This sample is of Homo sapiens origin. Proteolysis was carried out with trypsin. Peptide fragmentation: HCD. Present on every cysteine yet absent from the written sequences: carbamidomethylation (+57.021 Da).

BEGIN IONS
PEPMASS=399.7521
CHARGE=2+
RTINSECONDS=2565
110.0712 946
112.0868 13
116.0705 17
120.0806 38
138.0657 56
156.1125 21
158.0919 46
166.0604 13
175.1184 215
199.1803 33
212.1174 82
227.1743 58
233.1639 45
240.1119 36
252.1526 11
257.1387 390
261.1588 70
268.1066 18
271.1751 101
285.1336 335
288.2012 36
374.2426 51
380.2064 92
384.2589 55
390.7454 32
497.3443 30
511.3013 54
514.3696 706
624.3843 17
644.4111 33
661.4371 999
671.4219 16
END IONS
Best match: HFLLLR
How sure: 45%
Close rivals: HFILIR (prob. 25%); HFLLIR (prob. 25%)
The sequence fits with Ile and with Leu.
Matched peaks for the first candidate: {"110.0712": "Imm-H", "112.0868": "Imm-R-NH3", "120.0806": "Imm-F", "158.0919": "y1-NH3", "175.1184": "y1", "199.1803": "int LL-CO", "227.1743": "int LL", "233.1639": "int FL-CO", "257.1387": "a2", "261.1588": "int FL", "271.1751": "y2-NH3", "285.1336": "b2", "288.2012": "y2", "374.2426": "int FLL", "380.2064": "b3-H2O", "384.2589": "y3-NH3", "390.7454": "parent-H2O²⁺", "497.3443": "y4-NH3", "511.3013": "b4", "514.3696": "y4", "624.3843": "b5", "644.4111": "y5-NH3", "661.4371": "y5"}